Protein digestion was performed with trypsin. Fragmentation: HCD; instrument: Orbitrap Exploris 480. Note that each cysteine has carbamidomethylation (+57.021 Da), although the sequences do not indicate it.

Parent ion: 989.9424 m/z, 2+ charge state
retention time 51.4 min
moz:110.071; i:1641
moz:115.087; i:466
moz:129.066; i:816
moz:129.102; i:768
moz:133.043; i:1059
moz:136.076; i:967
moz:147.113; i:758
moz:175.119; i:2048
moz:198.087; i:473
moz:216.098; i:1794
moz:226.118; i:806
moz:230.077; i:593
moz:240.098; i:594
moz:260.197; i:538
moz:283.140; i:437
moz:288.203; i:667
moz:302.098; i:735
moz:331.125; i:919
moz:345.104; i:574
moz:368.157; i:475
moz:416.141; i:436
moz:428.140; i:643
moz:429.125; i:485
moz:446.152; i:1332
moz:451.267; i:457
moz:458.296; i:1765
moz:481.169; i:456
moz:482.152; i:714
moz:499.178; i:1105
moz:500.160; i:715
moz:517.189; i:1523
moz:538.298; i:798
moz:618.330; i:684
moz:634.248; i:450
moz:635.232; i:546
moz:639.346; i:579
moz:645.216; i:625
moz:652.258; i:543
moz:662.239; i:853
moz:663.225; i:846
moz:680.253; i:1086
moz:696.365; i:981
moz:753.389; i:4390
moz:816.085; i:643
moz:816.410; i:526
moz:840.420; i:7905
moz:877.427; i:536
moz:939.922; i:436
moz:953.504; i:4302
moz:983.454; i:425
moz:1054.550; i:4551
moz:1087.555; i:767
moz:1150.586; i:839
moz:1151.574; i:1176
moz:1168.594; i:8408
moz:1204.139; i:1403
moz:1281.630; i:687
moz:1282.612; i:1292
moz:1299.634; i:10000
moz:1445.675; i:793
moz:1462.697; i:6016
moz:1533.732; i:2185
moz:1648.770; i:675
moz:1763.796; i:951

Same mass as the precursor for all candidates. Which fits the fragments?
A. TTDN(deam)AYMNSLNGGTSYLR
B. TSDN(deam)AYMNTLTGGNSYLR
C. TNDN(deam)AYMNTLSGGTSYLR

Select C (TNDN(deam)AYMNTLSGGTSYLR).

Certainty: firm, 98%
Ions assigned:
  175.119 y1
  288.203 y2
  451.267 y3
  538.298 y4
  639.346 y5
  696.365 y6
  753.389 y7
  840.420 y8
  953.504 y9
  1054.550 y10
  1168.594 y11
  1299.634 y12
  1462.697 y13
  1533.732 y14
  1648.770 y15
  1763.796 y16
  216.098 b2
  331.125 b3
  446.152 b4
  517.189 b5
  680.253 b6
  1150.586 y11-H2O
  1151.574 y11-NH3
  1281.630 y12-H2O
  1282.612 y12-NH3
  1445.675 y13-NH3
  198.087 b2-H2O
  428.140 b4-H2O
  429.125 b4-NH3
  499.178 b5-H2O
  500.160 b5-NH3
  662.239 b6-H2O
  663.225 b6-NH3
  652.258 a6
  230.077 int(ND)
  302.098 int(DN(deam)A)
  345.104 int(NDN(deam))
  416.141 int(NDN(deam)A)
  136.076 imm(Y)